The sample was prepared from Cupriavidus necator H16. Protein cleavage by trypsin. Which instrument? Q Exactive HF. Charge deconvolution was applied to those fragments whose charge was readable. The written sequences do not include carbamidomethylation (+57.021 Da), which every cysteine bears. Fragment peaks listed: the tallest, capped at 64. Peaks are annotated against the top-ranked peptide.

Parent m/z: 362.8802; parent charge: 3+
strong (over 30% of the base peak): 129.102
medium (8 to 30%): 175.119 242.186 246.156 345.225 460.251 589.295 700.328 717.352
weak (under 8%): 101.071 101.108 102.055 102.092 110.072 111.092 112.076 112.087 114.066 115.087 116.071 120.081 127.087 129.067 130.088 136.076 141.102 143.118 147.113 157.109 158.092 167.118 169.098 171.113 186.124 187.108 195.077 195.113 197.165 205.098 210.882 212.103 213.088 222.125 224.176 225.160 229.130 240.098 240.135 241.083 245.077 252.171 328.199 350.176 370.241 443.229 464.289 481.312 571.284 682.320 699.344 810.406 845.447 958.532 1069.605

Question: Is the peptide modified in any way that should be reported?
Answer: No.

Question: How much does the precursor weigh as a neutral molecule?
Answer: Neutral mass = 3 × (m/z − 1.00728) = 1085.619 Da.

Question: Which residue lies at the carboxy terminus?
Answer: R, that is, arginine.

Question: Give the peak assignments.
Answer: 175.119 is y1 +R; 246.156 is y2 +A; 345.225 is y3 +V; 460.251 is y4 +D; 589.295 is y5 +E; 717.352 is y6 +Q; 845.447 is y7 +K; 958.532 is y8 +L; 242.186 is b2 +KL; 157.109 is y1-H2O; 158.092 is y1-NH3; 229.130 is y2-NH3; 328.199 is y3-NH3; 443.229 is y4-NH3; 571.284 is y5-H2O; 699.344 is y6-H2O; 700.328 is y6-NH3; 350.176 is y6-H2O^2; 224.176 is b2-H2O; 225.160 is b2-NH3; 481.312 is b4-NH3; 101.108 is a1; 143.118 is int VA-CO; 171.113 is int VA; 245.077 is int ED; 101.071 is imm. Q; 102.055 is imm. E; 112.087 is imm. R-NH3

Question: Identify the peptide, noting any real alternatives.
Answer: KLKQEDVAR (confidence 99%)